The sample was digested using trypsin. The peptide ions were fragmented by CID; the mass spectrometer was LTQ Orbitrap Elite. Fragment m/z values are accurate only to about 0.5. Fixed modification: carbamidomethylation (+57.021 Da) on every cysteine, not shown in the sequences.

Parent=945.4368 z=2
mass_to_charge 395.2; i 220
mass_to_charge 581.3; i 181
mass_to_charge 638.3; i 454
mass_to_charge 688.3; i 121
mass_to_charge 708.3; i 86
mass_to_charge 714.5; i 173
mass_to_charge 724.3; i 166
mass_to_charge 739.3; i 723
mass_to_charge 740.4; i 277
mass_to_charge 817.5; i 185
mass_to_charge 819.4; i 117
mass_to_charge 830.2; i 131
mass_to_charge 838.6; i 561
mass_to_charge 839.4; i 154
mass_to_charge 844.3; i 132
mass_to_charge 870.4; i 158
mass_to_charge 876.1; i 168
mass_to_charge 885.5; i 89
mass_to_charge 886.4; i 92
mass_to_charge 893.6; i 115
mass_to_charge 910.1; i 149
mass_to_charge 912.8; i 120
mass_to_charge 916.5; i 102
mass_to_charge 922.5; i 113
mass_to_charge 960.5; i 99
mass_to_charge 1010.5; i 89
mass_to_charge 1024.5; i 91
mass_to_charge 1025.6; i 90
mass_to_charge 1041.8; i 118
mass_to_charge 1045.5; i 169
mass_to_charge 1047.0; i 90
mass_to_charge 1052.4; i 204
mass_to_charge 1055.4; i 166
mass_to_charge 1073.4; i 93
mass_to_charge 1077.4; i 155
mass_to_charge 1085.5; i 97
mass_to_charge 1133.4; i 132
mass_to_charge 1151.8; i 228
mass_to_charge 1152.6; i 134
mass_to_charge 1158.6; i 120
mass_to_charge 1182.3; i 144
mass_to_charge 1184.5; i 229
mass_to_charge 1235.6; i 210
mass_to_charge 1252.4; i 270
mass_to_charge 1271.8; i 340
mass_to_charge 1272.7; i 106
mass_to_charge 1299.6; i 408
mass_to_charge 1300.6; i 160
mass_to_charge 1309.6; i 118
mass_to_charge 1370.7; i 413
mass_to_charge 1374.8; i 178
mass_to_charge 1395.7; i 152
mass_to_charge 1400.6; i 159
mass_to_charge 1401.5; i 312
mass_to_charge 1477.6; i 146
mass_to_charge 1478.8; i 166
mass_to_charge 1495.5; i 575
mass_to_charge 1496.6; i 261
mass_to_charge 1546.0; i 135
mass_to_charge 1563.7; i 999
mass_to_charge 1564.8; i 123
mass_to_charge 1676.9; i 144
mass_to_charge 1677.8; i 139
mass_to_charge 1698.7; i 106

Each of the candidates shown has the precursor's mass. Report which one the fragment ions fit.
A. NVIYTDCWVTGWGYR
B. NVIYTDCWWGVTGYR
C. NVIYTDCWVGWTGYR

Option A.

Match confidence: 0.99
Matched peaks:
  395.2 y3
  581.3 y4
  638.3 y5
  688.3 b6-H2O
  739.3 y6
  740.4 y6 iso1
  838.6 y7
  839.4 y7 iso1
  1024.5 y8
  1052.4 b8
  1184.5 y9
  1235.6 b10-NH3
  1252.4 b10
  1299.6 y10
  1300.6 y10 iso1
  1309.6 b11
  1400.6 y11
  1477.6 b12-H2O
  1495.5 b12
  1496.6 b12 iso1
  1563.7 y12
  1564.8 y12 iso1
  1676.9 y13
  1677.8 y13 iso1
  1698.7 b14-NH3